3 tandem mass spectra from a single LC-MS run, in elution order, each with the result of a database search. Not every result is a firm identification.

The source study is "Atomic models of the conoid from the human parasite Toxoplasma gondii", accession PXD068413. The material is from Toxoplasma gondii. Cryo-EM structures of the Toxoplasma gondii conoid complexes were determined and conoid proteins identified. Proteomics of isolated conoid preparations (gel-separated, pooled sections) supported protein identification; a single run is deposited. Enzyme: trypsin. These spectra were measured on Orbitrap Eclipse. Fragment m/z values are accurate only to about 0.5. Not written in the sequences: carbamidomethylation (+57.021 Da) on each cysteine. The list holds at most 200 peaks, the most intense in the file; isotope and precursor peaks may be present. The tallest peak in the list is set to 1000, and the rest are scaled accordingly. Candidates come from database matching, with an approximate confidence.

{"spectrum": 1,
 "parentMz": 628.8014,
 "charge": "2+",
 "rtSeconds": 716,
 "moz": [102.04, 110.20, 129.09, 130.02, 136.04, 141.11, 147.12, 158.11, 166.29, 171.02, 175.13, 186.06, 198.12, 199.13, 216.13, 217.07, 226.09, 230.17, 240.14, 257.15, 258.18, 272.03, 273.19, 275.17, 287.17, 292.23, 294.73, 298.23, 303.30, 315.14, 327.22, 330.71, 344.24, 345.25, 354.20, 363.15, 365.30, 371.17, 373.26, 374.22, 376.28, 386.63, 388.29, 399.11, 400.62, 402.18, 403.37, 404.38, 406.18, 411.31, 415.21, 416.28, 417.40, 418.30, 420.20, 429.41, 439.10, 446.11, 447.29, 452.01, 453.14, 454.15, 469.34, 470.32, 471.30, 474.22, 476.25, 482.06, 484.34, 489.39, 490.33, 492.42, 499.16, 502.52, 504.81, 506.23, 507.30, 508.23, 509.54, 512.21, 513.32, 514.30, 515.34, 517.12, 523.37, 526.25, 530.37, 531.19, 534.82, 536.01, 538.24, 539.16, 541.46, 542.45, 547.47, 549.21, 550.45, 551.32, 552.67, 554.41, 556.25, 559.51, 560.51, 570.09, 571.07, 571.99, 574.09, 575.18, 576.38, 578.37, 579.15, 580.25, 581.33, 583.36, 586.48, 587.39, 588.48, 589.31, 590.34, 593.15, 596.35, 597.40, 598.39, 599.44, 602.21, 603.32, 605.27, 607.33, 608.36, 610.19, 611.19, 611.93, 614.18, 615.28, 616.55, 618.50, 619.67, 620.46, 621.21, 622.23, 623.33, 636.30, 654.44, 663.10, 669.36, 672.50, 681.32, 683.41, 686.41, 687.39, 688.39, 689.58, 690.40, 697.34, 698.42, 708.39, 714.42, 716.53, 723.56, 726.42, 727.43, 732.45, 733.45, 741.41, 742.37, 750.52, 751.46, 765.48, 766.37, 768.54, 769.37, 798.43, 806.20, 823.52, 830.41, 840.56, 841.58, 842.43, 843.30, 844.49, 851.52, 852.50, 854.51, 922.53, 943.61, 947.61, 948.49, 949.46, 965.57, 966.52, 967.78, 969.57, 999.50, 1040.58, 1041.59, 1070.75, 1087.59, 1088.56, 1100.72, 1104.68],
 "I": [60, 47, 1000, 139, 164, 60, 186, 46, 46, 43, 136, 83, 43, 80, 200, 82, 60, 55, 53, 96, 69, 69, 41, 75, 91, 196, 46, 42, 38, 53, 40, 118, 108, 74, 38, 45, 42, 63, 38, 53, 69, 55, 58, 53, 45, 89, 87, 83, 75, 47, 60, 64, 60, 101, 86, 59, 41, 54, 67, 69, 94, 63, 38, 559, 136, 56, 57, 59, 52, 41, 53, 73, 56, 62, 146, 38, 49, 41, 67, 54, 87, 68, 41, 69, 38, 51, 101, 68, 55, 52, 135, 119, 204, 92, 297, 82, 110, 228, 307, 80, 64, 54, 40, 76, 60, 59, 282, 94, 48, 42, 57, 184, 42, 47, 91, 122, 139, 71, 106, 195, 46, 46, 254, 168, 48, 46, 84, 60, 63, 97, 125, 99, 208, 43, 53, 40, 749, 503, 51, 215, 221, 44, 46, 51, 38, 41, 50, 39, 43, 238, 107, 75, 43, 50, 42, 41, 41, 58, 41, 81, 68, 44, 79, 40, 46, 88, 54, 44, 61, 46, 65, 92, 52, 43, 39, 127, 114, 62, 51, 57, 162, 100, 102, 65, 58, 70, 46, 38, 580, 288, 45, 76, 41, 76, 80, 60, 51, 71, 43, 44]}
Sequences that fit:
1. YKNTQAMGTDK | very strong
Fragment assignments: 129.09 -> y1-H2O, 147.12 -> y1, 275.17 -> b2-NH3, 292.23 -> b2, 363.15 -> y3, 388.29 -> b3-H2O, 402.18 -> y4-H2O, 406.18 -> b3, 420.20 -> y4, 490.33 -> b4-NH3, 507.30 -> b4, 551.32 -> y5, 619.67 -> prec-H2O^2, 622.23 -> y6, 750.52 -> y7, 751.46 -> y7 iso1, 851.52 -> y8, 852.50 -> y8 iso1, 965.57 -> y9, 966.52 -> y9 iso1

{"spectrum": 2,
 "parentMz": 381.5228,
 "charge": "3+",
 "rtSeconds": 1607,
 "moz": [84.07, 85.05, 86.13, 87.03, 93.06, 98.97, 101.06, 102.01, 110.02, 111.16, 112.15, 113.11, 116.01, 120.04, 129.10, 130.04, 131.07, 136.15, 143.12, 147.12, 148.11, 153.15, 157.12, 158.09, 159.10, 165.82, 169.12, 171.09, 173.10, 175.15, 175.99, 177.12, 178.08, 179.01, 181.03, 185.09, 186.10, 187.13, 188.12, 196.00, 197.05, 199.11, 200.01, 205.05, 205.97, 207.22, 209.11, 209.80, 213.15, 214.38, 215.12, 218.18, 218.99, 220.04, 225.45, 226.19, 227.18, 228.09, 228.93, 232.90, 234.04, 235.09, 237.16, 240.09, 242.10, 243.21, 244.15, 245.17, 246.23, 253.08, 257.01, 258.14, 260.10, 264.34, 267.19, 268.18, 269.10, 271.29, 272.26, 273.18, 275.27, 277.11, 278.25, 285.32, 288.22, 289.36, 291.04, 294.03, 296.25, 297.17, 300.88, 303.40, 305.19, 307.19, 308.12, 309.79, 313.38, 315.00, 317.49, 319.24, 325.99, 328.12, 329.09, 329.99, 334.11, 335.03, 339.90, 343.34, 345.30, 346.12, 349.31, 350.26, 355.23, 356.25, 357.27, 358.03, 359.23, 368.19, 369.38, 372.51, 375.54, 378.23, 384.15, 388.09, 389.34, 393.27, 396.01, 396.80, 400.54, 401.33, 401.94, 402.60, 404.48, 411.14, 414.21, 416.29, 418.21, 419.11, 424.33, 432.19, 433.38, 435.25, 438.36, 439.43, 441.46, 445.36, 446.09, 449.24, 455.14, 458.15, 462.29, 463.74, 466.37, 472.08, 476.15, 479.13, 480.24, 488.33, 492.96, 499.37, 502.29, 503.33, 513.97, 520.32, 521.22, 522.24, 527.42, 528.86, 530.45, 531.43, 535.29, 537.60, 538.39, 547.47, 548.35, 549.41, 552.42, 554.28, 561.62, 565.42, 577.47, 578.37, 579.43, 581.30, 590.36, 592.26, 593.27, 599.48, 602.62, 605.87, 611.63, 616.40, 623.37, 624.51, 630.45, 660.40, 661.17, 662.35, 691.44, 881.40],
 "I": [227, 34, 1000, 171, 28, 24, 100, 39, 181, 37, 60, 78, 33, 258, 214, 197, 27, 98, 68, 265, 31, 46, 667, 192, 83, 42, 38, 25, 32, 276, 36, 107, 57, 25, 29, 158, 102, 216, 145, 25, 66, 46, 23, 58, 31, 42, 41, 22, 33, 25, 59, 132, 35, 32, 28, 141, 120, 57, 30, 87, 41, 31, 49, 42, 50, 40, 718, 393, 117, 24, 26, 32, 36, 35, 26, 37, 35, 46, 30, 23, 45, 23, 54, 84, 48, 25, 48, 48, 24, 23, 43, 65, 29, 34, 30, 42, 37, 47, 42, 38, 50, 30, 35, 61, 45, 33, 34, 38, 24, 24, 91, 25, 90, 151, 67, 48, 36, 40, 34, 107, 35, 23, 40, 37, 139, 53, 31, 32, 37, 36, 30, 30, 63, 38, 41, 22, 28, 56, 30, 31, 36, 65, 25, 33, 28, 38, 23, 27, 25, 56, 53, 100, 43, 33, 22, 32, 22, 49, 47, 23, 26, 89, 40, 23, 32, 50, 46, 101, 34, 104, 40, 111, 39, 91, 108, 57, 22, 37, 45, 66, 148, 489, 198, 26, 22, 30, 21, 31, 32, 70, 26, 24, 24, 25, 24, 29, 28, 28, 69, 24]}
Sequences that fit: no confident match

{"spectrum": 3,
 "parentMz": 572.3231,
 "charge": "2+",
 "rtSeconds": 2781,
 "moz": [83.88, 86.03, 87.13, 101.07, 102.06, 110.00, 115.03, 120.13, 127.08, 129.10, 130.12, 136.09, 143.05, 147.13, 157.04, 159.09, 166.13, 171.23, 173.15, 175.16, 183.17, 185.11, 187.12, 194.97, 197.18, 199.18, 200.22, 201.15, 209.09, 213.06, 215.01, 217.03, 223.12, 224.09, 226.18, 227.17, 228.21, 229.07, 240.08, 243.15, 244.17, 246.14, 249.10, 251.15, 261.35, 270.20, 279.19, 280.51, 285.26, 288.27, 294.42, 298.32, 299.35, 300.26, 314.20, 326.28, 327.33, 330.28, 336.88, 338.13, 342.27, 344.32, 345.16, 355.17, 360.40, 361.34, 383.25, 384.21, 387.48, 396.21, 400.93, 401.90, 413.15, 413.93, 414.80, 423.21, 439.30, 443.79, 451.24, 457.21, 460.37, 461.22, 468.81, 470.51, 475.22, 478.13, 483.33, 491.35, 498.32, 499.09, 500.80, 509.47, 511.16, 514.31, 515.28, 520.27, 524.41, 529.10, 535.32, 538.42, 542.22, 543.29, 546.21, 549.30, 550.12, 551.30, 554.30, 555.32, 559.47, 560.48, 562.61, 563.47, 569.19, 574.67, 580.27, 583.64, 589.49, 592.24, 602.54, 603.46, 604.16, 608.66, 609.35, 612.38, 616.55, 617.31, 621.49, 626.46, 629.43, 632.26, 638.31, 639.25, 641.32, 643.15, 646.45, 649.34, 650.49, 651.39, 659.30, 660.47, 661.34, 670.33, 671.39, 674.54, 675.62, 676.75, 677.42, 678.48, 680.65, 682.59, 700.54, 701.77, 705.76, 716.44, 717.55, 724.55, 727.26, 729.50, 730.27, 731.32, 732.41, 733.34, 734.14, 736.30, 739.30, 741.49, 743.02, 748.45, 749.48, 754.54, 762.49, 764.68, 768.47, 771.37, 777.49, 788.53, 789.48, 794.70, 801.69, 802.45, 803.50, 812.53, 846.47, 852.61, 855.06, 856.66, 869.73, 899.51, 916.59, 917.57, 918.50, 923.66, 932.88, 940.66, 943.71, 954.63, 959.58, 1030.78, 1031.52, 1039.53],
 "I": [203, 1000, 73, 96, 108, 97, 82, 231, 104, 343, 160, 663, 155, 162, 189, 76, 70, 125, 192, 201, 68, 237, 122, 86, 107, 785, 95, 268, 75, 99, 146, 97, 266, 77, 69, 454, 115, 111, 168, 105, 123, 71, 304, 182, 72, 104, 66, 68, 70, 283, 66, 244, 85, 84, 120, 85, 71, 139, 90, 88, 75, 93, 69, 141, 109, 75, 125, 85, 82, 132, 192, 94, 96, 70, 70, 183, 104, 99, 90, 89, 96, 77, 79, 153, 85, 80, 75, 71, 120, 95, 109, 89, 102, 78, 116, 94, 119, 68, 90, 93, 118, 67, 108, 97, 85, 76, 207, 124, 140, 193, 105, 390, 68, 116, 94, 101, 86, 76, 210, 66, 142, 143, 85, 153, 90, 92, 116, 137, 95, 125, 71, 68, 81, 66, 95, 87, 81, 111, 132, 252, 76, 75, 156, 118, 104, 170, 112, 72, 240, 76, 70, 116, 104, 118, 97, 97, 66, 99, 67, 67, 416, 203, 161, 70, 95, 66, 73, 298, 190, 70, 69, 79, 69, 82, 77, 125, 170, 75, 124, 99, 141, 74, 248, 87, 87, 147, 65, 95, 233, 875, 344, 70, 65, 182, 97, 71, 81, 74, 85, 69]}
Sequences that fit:
1. LLAGETVGDIR | strong
Fragment assignments: 175.16 -> y1, 199.18 -> a2, 227.17 -> b2, 270.20 -> a3 or y2-H2O, 288.27 -> y2, 298.32 -> b3, 460.37 -> y4, 559.47 -> y5, 563.47 -> prec-H2O^2, 660.47 -> y6, 661.34 -> y6 iso1, 741.49 -> b8, 789.48 -> y7, 846.47 -> y8, 917.57 -> y9, 918.50 -> y9 iso1